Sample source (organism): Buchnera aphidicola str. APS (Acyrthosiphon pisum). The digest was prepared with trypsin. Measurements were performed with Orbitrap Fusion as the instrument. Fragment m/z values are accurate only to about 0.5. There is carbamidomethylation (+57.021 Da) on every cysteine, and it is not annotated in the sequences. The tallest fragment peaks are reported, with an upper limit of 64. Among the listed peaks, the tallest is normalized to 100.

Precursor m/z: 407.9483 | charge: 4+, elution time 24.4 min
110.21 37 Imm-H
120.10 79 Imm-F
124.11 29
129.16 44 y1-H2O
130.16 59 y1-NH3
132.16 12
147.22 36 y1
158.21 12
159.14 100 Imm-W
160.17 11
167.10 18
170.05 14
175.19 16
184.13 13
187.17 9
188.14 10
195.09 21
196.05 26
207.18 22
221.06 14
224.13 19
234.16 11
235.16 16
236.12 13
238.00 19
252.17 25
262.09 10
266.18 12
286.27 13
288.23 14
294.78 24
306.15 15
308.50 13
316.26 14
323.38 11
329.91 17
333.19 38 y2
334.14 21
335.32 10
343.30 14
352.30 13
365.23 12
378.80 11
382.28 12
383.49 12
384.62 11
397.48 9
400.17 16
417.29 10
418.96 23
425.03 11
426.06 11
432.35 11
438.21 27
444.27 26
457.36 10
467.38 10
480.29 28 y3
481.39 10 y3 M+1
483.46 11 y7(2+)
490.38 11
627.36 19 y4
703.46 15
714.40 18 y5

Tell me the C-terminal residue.
That is lysine (K).

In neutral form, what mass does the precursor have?
The calculation (m/z − 1.00728) × 4 returns 1627.764 Da.

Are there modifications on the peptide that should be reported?
No, there is none to report.

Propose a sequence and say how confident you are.
NNAGGHINHSFFWK
Confidence: 99%

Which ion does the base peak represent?
m/z 159.14 represents Imm-W, namely the immonium ion of tryptophan.

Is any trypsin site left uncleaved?
Missed cleavages: none.